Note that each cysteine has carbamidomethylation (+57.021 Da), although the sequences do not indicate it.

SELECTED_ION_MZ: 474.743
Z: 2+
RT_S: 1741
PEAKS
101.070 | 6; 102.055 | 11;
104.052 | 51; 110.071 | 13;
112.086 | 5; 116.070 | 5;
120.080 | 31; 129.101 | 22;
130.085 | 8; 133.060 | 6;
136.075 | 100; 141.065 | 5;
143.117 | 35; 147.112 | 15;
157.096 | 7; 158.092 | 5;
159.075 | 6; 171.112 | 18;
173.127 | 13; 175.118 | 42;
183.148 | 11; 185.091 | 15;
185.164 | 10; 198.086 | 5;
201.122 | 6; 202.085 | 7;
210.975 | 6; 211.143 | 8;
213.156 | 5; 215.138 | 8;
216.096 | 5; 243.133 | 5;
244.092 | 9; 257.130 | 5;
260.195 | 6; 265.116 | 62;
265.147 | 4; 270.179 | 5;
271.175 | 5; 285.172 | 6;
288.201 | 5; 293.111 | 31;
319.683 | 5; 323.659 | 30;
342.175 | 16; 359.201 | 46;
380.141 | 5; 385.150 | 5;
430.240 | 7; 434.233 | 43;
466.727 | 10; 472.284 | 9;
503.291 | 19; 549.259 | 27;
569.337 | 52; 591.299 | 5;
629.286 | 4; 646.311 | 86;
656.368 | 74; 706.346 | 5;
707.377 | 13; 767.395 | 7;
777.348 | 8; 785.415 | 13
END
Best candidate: YESPIPSR - 99%
PTMs: none | Chemical formula: C42H65N11O14 | Calculated mass: 947.4712 Da | Share of listed intensity explained: 47% | Backbone bonds with an ion: 6 of 7 | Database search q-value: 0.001 | Observed mass: 947.471 Da | Order not fixed by the main ion series: P6-S7
Explained peaks: {"y(1)": 175.118, "y(3)": 359.201, "y(4)": 472.284, "y(5)": 569.337, "y(5)++": 285.172, "y(6)": 656.368, "y(7)": 785.415, "b(2)": 293.111, "b(3)": 380.141, "y(1)-NH3": 158.092, "y(3)-NH3": 342.175, "y(6)-H2O++": 319.683, "y(7)-H2O": 767.395, "a(2)": 265.116, "int(SP-CO)": 157.096, "int(PI-CO)": 183.148, "int(SP)": 185.091, "int(PI)": 211.143, "imm. E": 102.055, "imm. R-NH3": 112.086, "imm. Y": 136.075}

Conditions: The digesting enzyme was trypsin. Measurements were performed with Q Exactive HF-X as the instrument.